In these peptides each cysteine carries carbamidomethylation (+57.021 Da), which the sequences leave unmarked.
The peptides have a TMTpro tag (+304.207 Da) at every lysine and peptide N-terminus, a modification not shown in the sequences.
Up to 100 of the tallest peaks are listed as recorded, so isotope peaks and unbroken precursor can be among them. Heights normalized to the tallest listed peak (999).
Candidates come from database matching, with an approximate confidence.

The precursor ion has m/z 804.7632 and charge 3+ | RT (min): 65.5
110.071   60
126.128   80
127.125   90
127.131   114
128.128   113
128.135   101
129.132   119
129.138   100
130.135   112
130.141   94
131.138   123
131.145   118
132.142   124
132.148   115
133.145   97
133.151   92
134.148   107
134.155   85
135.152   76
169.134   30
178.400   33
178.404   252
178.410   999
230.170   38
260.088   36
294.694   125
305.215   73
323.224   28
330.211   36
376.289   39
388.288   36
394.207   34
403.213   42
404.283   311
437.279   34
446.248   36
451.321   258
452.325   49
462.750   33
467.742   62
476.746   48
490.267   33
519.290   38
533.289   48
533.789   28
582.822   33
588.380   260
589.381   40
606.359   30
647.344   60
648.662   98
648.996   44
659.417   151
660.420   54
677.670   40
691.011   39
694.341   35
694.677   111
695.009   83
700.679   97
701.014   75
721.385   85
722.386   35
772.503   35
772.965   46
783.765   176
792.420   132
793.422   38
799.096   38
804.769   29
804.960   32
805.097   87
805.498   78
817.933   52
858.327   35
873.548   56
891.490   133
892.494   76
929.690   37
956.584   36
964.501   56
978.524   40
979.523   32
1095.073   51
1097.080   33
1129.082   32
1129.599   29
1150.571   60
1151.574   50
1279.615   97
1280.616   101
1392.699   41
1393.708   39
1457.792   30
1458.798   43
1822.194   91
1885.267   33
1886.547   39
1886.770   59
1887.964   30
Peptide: VW(ox)DAVSGDELM(ox)TLAHK
Confidence: strong
PTMs: oxidation on W2 and oxidation on M11; Elemental formula: C94[13C]14H172N22[15N]4O33S; Bond coverage: 14 of 15; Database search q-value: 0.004; Protein's organism: Homo sapiens; Observed mass: 2411.268 Da; Stretches of unproven order: G7-D8
Ion assignments: 110.071 (imm H) | 126.128 (reporter ion) | 127.125 (reporter ion) | 127.131 (reporter ion) | 128.128 (reporter ion) | 128.135 (reporter ion) | 129.132 (reporter ion) | 129.138 (reporter ion) | 130.135 (reporter ion) | 130.141 (reporter ion) | 131.138 (reporter ion) | 131.145 (reporter ion) | 132.142 (reporter ion) | 132.148 (reporter ion) | 133.145 (reporter ion) | 133.151 (reporter ion) | 134.148 (reporter ion) | 134.155 (reporter ion) | 135.152 (reporter ion) | 260.088 (internal SGD) | 294.694 (y2 2+) | 305.215 (cleaved tag) | 330.211 (y3 2+) | 376.289 (a1) | 404.283 (b1) | 437.279 (y5 2+) | 451.321 (y1) | 452.325 (y1 13C) | 588.380 (y2) | 589.381 (y2 13C) | 606.359 (b2) | 659.417 (y3) | 660.420 (y3 13C) | 721.385 (b3) | 722.386 (b3 13C) | 772.503 (y4) | 792.420 (b4) | 793.422 (b4 13C) | 804.769 (prec 3+) | 873.548 (y5) | 891.490 (b5) | 892.494 (b5 13C) | 956.584 (y6-CH4SO) | 978.524 (b6) | 979.523 (b6 13C) | 1150.571 (b8) | 1151.574 (b8 13C) | 1279.615 (b9) | 1280.616 (b9 13C) | 1392.699 (b10) | 1393.708 (b10 13C) | 1457.792 (y11-CH4SO) | 1458.798 (y11-CH4SO 13C)

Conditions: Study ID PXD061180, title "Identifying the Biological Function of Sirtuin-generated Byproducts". The sample analysed here came from Homo sapiens. Recorded for this sample: strain: HCT116; material: cell lysate; extract: soluble fraction after 48-58 °C heat gradient; multiplexed treatments: water control, O-acetyl-ADP-ribose, ADP-ribose, nicotinamide, NAD, AMP (1 mM each). Enzymatic digestion was performed using trypsin. Fragmentation was carried out by HCD, with Orbitrap Fusion Lumos as the instrument.